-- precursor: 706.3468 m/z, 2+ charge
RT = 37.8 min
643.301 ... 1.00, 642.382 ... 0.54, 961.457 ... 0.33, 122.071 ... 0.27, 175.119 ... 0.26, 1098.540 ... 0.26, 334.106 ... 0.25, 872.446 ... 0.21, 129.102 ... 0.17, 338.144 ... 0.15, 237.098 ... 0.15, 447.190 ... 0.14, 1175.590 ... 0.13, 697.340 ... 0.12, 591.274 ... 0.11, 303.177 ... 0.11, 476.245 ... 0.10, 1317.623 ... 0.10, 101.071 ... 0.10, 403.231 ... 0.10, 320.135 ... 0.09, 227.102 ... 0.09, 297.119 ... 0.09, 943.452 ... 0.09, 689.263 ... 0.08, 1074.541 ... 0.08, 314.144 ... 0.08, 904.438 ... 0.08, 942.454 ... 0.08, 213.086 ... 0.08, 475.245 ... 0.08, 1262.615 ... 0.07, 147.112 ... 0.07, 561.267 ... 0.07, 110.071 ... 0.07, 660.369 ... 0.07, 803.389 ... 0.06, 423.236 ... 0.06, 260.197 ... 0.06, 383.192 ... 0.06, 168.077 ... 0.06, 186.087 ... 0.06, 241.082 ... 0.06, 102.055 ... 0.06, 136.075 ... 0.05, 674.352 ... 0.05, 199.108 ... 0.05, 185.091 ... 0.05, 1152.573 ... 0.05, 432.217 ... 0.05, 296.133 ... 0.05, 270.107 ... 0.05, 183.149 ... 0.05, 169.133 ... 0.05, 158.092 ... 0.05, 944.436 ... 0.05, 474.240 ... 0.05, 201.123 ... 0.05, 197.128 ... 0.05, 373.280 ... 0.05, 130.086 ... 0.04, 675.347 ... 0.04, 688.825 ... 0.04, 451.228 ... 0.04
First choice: QGQPEPDATELAR [0.90]
Formula: C58H94N18O23
Precursor error: +3.6 ppm
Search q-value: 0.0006
Species: Homo sapiens
Measured neutral mass: 1410.679 Da
Residues the ladder does not order: Q1-G2, P4-E5, P6-D7, A8-A12
Fragment assignments:
- a1, 101.07
- imm E, 102.06
- a2, 158.09
- b2-H2O, 168.08
- y1, 175.12
- b2, 186.09
- b3-H2O, 296.13
- b3-NH3, 297.12
- b3, 314.14
- y6, 660.37
- precursor-H2O++, 697.34
- y8, 872.45
- y10, 1098.54

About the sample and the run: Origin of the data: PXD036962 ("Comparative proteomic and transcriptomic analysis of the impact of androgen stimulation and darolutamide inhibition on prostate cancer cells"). Source organism: Homo sapiens. Experimental condition: strain: VCaP; material: prostate cancer cell line. Protease used: trypsin. Instrument: Q Exactive Plus, HCD.